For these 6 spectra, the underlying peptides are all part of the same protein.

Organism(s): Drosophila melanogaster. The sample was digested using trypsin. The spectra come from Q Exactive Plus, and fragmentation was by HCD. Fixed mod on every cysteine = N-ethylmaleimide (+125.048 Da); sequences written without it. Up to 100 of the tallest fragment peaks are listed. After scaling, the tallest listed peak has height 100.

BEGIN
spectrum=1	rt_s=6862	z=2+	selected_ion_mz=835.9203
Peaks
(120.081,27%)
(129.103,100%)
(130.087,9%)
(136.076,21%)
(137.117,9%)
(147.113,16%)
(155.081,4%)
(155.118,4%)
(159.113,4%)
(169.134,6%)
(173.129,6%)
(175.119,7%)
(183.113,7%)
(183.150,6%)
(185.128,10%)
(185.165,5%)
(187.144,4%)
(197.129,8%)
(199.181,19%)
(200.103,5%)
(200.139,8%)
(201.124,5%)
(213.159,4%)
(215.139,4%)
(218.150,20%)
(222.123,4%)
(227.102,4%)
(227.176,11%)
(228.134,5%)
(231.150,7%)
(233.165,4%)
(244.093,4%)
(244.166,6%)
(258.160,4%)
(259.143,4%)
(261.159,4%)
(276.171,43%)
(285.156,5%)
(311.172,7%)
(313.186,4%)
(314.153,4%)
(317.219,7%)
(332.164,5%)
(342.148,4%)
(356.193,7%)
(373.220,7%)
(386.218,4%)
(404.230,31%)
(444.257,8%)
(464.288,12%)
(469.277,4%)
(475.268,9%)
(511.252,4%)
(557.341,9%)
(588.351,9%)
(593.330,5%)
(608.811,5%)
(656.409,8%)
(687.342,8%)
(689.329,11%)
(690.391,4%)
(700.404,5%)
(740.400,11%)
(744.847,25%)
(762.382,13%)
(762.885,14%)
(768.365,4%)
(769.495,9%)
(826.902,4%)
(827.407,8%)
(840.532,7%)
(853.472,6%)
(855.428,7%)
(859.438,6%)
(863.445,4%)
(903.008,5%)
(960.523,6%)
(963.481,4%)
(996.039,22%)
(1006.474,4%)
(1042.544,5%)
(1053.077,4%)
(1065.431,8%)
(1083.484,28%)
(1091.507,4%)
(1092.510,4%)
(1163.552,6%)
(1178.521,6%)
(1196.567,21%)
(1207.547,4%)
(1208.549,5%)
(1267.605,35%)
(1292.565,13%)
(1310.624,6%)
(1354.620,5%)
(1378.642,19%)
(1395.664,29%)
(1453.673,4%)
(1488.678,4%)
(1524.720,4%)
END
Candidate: FKQALCDFEFVAK
Match confidence: very high, 99%
Lower-ranked matches: none
Interpreted peaks:
ion	m/z
y1	147.113
y2	218.150
y3	317.219
y4	464.288
y5	593.330
y6	740.400
y7	855.428
y8	1083.484
y9	1196.567
y10	1267.605
y11	1395.664
y12²⁺	762.382
b2	276.171
b3	404.230
b4	475.268
b5	588.351
b9	1207.547
b10	1354.620
b11	1453.673
b12	1524.720
y1-H2O	129.103
y1-NH3	130.087
y2-H2O	200.139
y2-NH3	201.124
y11-NH3	1378.642
y11-H2O²⁺	689.329
b2-H2O	258.160
b2-NH3	259.143
b3-H2O	386.218
precursor-NH3²⁺	827.407
int. AL	185.128
int. QA	200.103
int. QAL	313.186
int. LC-CO	314.153
int. LC	342.148
imm F	120.081
y12²⁺+i	762.885
b9+i	1208.549

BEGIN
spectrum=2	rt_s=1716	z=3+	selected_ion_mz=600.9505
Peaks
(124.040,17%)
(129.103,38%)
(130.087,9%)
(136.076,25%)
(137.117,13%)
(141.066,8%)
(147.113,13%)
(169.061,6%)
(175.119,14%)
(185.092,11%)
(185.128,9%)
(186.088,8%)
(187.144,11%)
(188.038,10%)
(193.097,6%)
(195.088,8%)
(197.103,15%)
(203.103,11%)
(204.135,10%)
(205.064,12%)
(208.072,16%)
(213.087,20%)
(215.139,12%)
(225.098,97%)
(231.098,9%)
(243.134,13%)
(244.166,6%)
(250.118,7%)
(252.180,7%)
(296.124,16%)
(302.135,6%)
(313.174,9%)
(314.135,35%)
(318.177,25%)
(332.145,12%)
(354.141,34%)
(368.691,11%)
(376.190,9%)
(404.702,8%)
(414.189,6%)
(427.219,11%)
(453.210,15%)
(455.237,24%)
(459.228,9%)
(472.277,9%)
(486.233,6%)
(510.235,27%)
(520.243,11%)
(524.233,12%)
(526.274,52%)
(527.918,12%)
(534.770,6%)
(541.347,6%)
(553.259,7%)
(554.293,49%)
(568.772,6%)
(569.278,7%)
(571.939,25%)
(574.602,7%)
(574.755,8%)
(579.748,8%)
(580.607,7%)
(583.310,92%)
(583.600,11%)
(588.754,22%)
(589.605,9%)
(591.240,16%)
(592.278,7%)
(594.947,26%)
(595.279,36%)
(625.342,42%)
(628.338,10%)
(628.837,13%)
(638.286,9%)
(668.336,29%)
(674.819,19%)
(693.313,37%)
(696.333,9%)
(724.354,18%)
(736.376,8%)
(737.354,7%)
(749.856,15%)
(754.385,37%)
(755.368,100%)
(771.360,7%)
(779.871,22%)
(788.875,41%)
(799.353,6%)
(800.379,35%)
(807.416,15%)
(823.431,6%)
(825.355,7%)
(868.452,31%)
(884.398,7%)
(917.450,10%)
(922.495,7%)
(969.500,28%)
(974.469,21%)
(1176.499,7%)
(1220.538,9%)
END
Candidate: SHEVKDMGYEVAHNGK
Match confidence: very high, 99%
Lower-ranked matches: none
Interpreted peaks:
ion	m/z
y1	147.113
y2	204.135
y3	318.177
y4	455.237
y5	526.274
y6	625.342
y6²⁺	313.174
y7	754.385
y8	917.450
y8²⁺	459.228
y9	974.469
y10²⁺	553.259
y11	1220.538
y12²⁺	674.819
y13²⁺	724.354
y14²⁺	788.875
y15³⁺	571.939
b2	225.098
b3	354.141
b4	453.210
b6	696.333
b7²⁺	414.189
b8	884.398
b9²⁺	524.233
b10	1176.499
b10²⁺	588.754
b11²⁺	638.286
b14²⁺	799.353
y1-H2O	129.103
y1-NH3	130.087
y7-H2O	736.376
y7-NH3	737.354
y7-H2O²⁺	368.691
y14-H2O²⁺	779.871
b10-H2O²⁺	579.748
a2	197.103
a6	668.336
precursor-H2O³⁺	594.947
precursor-NH3³⁺	595.279
imm Y	136.076

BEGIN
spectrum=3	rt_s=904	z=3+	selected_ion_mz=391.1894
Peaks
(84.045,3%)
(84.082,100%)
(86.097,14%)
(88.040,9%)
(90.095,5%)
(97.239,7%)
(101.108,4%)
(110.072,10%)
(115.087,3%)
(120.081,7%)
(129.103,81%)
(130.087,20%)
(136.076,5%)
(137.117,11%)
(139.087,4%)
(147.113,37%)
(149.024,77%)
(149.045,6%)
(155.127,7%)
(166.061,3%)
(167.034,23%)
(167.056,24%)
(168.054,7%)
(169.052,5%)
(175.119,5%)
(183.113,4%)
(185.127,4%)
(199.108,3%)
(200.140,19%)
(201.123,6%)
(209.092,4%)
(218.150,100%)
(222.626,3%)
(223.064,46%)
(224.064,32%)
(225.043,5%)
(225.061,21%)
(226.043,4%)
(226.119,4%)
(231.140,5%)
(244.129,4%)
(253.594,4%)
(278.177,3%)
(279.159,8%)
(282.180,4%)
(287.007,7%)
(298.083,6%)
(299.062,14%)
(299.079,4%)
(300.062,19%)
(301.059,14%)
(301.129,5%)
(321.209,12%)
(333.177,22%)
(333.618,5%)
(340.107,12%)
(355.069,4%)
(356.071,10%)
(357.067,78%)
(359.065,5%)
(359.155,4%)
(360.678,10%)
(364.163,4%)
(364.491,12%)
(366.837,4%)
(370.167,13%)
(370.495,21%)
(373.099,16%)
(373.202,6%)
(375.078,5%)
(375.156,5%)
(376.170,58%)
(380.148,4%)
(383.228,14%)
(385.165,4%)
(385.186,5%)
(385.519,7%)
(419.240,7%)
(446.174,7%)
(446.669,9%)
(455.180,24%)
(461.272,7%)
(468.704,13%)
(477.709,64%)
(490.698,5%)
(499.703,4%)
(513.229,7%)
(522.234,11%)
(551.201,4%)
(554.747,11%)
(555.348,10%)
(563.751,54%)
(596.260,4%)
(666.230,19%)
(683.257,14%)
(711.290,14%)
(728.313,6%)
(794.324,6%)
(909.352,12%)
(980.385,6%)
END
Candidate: CRPNDKDAK
Match confidence: very high, 99%
Lower-ranked matches: none
Interpreted peaks:
ion	m/z
y1	147.113
y2	218.150
y3	333.177
y4	461.272
y4²⁺	231.140
b2	385.165
b4	596.260
b5	711.290
b7²⁺	477.709
b8²⁺	513.229
y1-H2O	129.103
y1-NH3	130.087
y2-H2O	200.140
y2-NH3	201.123
y4-NH3²⁺	222.626
b7-H2O²⁺	468.704
precursor-H2O³⁺	385.186
int. DKD	359.155
imm K-NH3	84.082
imm D	88.040
imm K	101.108
precursor-H2O³⁺+i	385.519

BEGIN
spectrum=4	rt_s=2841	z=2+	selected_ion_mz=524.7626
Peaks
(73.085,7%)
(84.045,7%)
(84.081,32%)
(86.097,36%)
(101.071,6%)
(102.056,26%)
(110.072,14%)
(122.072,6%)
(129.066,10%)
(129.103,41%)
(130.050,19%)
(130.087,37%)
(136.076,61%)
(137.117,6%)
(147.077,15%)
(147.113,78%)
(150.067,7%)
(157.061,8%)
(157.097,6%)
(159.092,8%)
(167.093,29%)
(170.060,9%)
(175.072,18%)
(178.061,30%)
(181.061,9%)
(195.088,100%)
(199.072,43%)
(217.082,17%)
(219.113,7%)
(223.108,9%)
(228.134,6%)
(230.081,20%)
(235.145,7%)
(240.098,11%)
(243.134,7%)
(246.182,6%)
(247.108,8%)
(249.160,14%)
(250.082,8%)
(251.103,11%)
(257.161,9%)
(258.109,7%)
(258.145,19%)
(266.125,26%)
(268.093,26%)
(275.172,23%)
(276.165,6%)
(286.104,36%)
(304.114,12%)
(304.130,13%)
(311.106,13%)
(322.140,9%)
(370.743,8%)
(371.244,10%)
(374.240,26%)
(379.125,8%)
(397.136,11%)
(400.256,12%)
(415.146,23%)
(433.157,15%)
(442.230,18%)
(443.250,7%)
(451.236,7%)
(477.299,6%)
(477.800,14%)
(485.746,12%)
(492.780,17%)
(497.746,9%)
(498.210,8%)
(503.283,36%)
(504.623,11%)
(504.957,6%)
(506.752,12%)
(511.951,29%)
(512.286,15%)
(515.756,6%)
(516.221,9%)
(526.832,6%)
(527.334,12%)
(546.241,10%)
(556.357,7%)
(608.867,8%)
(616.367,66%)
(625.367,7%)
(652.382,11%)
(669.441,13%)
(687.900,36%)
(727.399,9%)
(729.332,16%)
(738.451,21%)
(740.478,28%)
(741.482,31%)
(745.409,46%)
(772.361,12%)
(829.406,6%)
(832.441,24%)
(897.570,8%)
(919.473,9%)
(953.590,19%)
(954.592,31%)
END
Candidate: (+42.01)-SSSELEVQK
Match confidence: very high, 99%
Lower-ranked matches: none
Interpreted peaks:
ion	m/z
y1	147.113
y2	275.172
y3	374.240
y4	503.283
y5	616.367
y6	745.409
y7	832.441
y8	919.473
b1	130.050
b2	217.082
b3	304.114
b4	433.157
b5	546.241
y1-H2O	129.103
y1-NH3	130.087
y2-H2O	257.161
y2-NH3	258.145
y6-H2O	727.399
y8-H2O²⁺	451.236
b2-H2O	199.072
b3-H2O	286.104
b4-H2O	415.146
a1	102.056
precursor-H2O²⁺	515.756
imm E-H2O	84.045
imm K-NH3	84.081
imm L/I	86.097
imm Q	101.071
Likely interfering peptide: GHASYVGGVALRPGVK (3+, m/z 523.30): b2 195.088, y2 246.182, b3 266.125, y4 400.256, b5 516.221, y5 556.357, y6 669.441, b8 729.332, y7 740.478, y10 953.590

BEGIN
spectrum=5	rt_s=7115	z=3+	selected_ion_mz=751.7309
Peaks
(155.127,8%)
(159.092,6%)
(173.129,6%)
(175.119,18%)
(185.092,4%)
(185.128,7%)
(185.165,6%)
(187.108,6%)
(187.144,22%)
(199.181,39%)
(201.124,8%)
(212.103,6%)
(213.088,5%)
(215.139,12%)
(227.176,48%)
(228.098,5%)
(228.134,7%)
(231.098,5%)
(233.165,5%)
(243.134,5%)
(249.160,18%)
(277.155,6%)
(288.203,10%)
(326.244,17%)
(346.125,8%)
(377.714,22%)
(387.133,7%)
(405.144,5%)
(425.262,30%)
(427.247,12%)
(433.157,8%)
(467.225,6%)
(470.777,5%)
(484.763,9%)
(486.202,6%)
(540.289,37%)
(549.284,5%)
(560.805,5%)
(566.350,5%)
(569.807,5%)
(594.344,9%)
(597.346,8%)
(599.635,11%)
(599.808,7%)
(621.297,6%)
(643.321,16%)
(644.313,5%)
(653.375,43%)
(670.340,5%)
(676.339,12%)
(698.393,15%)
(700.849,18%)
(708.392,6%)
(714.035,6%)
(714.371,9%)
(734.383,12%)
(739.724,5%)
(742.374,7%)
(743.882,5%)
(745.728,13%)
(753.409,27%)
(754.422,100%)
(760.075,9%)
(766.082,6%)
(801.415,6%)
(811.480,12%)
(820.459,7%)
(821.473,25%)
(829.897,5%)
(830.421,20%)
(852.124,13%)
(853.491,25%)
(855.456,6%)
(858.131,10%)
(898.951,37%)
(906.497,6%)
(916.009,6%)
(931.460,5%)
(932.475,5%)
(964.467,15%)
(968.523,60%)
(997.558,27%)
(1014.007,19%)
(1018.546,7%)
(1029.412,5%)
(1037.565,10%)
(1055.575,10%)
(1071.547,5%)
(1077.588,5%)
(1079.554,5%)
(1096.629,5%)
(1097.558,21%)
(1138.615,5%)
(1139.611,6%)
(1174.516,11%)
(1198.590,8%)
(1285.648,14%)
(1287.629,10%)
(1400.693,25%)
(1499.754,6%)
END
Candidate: ILVMHGGLFSTEDVTLDHIR
Match confidence: very high, 99%
Lower-ranked matches: none
Interpreted peaks:
ion	m/z
y1	175.119
y2	288.203
y3	425.262
y4	540.289
y5	653.375
y6	754.422
y6²⁺	377.714
y7	853.491
y7²⁺	427.247
y9	1097.558
y9²⁺	549.284
y10²⁺	599.808
y11²⁺	643.321
y15²⁺	830.421
y16²⁺	898.951
y17²⁺	964.467
y18²⁺	1014.007
y18³⁺	676.339
y19³⁺	714.035
b2	227.176
b3	326.244
b5	594.344
b7	708.392
b8	821.473
b10	1055.575
b13	1400.693
b13²⁺	700.849
b14	1499.754
y9-H2O	1079.554
b10-H2O	1037.565
b11-H2O	1138.615
b11-H2O²⁺	569.807
a2	199.181
a5	566.350
precursor-H2O³⁺	745.728
int. VT-CO	173.129
int. TL-CO	187.144
int. VT	201.124
int. TE-H2O	213.088
int. TL	215.139
int. GGL	228.134
int. TE	231.098
int. TED	346.125
int. STED	433.157
int. TLDH	467.225
y19³⁺+i	714.371
b11-H2O+i	1139.611

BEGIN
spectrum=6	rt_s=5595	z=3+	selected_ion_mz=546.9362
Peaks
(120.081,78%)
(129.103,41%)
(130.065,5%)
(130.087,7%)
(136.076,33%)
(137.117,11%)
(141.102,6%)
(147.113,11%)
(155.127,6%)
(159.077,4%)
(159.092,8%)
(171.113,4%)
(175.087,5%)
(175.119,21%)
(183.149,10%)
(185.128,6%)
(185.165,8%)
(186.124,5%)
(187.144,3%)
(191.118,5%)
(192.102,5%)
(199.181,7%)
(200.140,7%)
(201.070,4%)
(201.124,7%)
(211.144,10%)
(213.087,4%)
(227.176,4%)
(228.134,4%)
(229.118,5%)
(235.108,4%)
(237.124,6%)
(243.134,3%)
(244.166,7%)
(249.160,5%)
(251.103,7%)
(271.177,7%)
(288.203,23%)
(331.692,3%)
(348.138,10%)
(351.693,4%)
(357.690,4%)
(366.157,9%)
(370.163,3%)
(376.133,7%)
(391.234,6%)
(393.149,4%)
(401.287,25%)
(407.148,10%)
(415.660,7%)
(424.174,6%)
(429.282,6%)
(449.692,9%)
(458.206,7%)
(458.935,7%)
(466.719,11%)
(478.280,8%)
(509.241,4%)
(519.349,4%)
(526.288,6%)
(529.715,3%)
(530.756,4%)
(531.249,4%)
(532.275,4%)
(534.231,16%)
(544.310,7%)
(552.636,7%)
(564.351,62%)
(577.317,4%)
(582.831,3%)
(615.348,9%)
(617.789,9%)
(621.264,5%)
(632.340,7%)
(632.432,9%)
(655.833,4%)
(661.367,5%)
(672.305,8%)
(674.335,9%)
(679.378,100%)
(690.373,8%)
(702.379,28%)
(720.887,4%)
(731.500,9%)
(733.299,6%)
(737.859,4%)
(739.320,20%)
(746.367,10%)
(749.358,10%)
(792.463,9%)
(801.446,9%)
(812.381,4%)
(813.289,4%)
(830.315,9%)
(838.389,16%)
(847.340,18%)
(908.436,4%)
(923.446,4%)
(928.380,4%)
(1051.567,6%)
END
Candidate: FCKDNNLDYIIR
Match confidence: very high, 99%
Lower-ranked matches: none
Interpreted peaks:
ion	m/z
y1	175.119
y2	288.203
y3	401.287
y4	564.351
y5	679.378
y6	792.463
y10²⁺	632.340
y11²⁺	746.367
b2	376.133
b5	733.299
b6	847.340
b6²⁺	424.174
y2-NH3	271.177
y5-H2O	661.367
y11-NH3²⁺	737.859
b6-NH3	830.315
b6-NH3²⁺	415.660
b8-NH3²⁺	529.715
a2	348.138
int. II-CO	199.181
int. NL-CO	200.140
int. LD-CO	201.124
int. II	227.176
int. NL	228.134
int. LD	229.118
imm F	120.081
imm Y	136.076

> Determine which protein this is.
protein-serine/threonine phosphatase (PpD3, Q9VH81).

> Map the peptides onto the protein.
SSSELEVQK (2-10), FKQALCDFEFVAK (133-145), CRPNDKDAK (146-154), ILVMHGGLFSTEDVTLDHIR (370-389), FCKDNNLDYIIR (436-447), SHEVKDMGYEVAHNGK (448-463).

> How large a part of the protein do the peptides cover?
Coverage = 79/520 residues = 15%.